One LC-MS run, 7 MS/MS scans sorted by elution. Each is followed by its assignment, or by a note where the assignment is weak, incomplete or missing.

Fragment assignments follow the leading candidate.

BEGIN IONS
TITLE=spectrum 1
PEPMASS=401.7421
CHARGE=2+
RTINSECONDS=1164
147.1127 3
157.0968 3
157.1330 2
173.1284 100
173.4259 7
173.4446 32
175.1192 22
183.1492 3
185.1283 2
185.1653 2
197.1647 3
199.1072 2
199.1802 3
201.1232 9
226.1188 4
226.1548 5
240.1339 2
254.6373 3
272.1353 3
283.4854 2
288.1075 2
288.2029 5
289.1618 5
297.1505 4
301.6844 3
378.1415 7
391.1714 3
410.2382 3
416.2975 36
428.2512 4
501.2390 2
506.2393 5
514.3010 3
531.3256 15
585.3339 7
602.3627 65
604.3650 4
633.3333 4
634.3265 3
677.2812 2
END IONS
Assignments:
| m/z | ion |
|---|---|
| 157.1330 | internal IA-CO |
| 173.1284 | a2+ |
| 175.1192 | y1+ |
| 185.1283 | internal IA |
| 201.1232 | b2+ |
| 288.2029 | y2+ |
| 301.6844 | y5++ |
| 416.2975 | y3+ |
| 428.2512 | internal IADK |
| 514.3010 | y4-NH3+ |
| 531.3256 | y4+ |
| 585.3339 | y5-NH3+ |
| 602.3627 | y5+ |
Assignment: SIADKIR - 90%

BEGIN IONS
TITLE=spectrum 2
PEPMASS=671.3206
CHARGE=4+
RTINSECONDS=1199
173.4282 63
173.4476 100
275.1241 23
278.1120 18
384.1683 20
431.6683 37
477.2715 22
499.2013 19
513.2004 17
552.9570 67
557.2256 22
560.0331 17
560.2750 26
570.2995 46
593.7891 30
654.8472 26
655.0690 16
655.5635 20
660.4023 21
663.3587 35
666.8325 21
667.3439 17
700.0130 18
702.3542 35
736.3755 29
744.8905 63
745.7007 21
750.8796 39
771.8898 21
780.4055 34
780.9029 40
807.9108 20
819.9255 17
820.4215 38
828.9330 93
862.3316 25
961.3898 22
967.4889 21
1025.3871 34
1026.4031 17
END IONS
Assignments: -
Assignment: unidentified

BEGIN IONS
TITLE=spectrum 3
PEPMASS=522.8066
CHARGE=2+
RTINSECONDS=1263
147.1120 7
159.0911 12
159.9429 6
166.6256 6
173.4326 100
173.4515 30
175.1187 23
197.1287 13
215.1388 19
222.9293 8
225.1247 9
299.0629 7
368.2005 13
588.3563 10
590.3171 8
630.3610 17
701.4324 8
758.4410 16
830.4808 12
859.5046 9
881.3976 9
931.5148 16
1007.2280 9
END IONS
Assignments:
| m/z | ion |
|---|---|
| 175.1187 | y1+ |
| 197.1287 | b2-H2O+ |
| 215.1388 | b2+ |
| 588.3563 | y5+ |
| 701.4324 | y6+ |
| 830.4808 | y7+ |
| 931.5148 | y8+ |
Assignment: ITELEVGKR - 95%

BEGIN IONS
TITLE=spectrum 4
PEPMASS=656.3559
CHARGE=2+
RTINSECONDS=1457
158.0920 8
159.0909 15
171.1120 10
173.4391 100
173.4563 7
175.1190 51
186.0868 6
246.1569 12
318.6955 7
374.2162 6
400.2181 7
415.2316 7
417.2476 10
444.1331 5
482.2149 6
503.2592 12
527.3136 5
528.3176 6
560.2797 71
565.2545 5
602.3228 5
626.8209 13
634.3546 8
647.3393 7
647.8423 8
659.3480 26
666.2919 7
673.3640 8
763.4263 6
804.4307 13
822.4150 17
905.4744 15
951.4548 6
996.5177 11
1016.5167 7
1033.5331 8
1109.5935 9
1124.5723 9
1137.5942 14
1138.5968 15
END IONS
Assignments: -
Assignment: unidentified

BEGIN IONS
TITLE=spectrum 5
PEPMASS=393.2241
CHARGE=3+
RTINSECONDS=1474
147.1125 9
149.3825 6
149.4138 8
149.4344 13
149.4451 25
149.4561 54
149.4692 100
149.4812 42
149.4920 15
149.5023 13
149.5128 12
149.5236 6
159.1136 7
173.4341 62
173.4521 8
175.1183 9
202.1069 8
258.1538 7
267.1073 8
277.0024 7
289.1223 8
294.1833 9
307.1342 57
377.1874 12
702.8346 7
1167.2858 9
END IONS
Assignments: -
Assignment: unknown

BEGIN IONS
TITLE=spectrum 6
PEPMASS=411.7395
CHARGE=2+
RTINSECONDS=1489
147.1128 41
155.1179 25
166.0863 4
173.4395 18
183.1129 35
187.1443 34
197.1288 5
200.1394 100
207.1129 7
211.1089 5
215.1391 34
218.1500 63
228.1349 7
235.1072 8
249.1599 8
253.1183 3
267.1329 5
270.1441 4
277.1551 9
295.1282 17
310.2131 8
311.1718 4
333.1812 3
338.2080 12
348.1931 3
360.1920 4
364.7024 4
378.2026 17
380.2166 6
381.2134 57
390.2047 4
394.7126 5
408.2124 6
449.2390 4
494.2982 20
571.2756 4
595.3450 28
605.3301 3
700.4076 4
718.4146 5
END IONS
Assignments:
| m/z | ion |
|---|---|
| 147.1128 | y1+ |
| 187.1443 | internal LT-CO |
| 197.1288 | internal LT-H2O |
| 200.1394 | a2+ |
| 207.1129 | internal YA-CO |
| 211.1089 | b2-NH3+ |
| 215.1391 | internal LT |
| 218.1500 | y2+ |
| 228.1349 | b2+ |
| 235.1072 | internal YA |
| 249.1599 | internal LY-CO |
| 277.1551 | internal LY |
| 311.1718 | b3-H2O+ |
| 348.1931 | internal LYA |
| 360.1920 | internal TLY-H2O |
| 378.2026 | internal TLY |
| 381.2134 | y3+ |
| 449.2390 | internal TLYA |
| 494.2982 | y4+ |
| 595.3450 | y5+ |
| 605.3301 | b5+ |
Assignment: NLTLYAK - 85%

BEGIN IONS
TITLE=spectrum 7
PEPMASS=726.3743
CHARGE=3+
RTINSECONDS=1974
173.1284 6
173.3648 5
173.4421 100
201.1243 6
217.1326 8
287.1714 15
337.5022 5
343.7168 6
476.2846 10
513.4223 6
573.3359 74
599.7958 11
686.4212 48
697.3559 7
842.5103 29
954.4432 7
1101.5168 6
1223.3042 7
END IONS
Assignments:
| m/z | ion |
|---|---|
| 287.1714 | y5++ |
| 343.7168 | y6++ |
| 573.3359 | y5+ |
| 686.4212 | y6+ |
Assignment: FMQETVPTGVGAMAAILGLDR - 55%

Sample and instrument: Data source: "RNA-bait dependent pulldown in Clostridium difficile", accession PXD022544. The sample is from Clostridioides difficile 630. RNA-binding proteins of Clostridium difficile strain 630 were captured from cell lysate with biotinylated bait RNAs on streptavidin beads and identified by mass spectrometry. Conditions of this sample: strain: 630; material: cell lysate; extract: RNA-bait pull-down eluate (streptavidin beads). The digest was prepared with trypsin. The instrument in this experiment was Orbitrap Fusion; ions were fragmented by HCD.